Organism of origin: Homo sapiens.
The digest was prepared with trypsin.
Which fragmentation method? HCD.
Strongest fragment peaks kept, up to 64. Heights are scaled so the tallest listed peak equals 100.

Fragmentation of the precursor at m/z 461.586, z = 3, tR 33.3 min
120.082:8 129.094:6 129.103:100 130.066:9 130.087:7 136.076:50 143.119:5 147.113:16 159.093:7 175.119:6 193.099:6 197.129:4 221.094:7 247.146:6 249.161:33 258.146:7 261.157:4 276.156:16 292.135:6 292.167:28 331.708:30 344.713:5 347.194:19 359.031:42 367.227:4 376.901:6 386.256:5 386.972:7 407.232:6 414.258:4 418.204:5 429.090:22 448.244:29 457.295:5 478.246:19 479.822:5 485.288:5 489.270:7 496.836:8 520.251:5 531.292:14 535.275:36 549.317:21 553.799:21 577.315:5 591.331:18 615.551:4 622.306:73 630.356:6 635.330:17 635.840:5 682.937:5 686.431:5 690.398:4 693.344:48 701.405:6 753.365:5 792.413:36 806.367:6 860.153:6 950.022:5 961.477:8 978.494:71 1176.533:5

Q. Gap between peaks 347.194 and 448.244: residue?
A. Observed 101.050, residue mass 101.048, matched to threonine (T).

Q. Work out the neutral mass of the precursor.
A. From (m/z − 1.00728) × 3 we get 1381.736 Da.

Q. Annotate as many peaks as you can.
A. 147.113 y(1); 276.156 y(2); 347.194 y(3); 448.244 y(4); 535.275 y(5); 622.306 y(6); 693.344 y(7); 792.413 y(8); 978.494 y(9); 553.799 y(10)²⁺; 635.330 y(11)²⁺; 591.331 b(4); 690.398 b(5); 129.103 y(1)-H2O; 130.087 y(1)-NH3; 258.146 y(2)-H2O; 249.161 a(2); 292.167 internal YK; 478.246 internal YKW; 485.288 internal KWVA; 577.315 internal YKWV; 136.076 imm Y; 159.093 imm W

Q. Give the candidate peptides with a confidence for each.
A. IYKWVASSTAEK
Confidence: 0.99

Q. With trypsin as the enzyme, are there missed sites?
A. Missed cleavage count: 1; located after K3.

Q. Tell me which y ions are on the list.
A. y1, y2, y3, y4, y5, y6, y7, y8, y9, y10 and y11.

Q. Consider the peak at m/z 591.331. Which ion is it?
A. The annotation at m/z 591.331 is b(4), which stands for the first 4 residues (IYKW), charge 1+.